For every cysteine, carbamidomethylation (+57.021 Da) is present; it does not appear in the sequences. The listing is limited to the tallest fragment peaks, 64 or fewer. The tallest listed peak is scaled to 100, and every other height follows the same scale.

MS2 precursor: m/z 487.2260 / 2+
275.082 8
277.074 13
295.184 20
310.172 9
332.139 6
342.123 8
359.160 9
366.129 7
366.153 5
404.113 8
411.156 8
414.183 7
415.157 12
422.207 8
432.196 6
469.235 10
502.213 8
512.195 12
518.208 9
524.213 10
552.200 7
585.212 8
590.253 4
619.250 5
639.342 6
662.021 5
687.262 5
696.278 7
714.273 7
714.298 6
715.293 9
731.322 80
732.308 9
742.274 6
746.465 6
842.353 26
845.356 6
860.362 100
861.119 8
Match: LENCFYK, 90%
Chemical formula: C44H64N10O13S; Monoisotopic mass: 972.4375 Da; Mass error: -0.1 ppm; Intensity explained: 48%; Backbone bonds with an ion: 3 of 6; Protein: Protein involved in gliding motility RemB (SAMN05444388_101257, A0A1M5G520); Location: 45-51; Observed mass: 972.437 Da; Order not shown by the fragments: N3-F5, Y6-K7
Interpreted peaks:
y2+: 310.172
y5+: 731.322
y6+: 860.362
y5-NH3+: 714.298
y6-H2O+: 842.353
int(NC): 275.082
int(NCFY): 585.212

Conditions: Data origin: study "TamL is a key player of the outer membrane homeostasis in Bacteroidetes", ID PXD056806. Taxonomy: Flavobacterium johnsoniae. Sample conditions: medium: CYE medium. Cleaved with trypsin. Instrument of acquisition: timsTOF Pro.